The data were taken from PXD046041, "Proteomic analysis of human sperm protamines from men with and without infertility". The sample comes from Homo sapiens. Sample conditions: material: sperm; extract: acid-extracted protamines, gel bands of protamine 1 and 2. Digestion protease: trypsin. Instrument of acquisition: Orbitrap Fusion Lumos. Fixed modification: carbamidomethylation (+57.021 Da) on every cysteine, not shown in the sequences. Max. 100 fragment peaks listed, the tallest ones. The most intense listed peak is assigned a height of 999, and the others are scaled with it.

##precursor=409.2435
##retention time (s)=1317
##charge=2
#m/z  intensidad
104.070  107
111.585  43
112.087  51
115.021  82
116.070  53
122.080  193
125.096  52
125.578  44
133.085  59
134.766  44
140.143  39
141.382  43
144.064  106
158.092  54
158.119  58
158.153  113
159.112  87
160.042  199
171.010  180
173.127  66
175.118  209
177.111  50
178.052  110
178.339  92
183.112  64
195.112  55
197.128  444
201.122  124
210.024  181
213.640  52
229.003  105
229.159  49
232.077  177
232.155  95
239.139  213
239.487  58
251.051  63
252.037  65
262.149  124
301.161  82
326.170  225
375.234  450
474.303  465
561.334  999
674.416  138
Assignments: 175.118 -> y1 +R; 262.149 -> y2 +S; 375.234 -> y3 +L; 474.303 -> y4 +V; 561.334 -> y5 +S; 674.416 -> y6 +L; 144.064 -> b1 +[+42.0106]-T; 158.092 -> y1-NH3; 239.139 -> b2-H2O; 326.170 -> b3-H2O; 116.070 -> a1; 173.127 -> int(LS-CO); 183.112 -> int(LS-H2O); 201.122 -> int(LS); 112.087 -> R-NH3 immonium
Rank 1: [+42.0106]-TLSVLSR
Reliability: confident, 99%
Could also be: none found
Backbone bonds with an ion: 6 of 6 | Precursor neutral mass: 816.472 Da | Residues the ladder does not order: none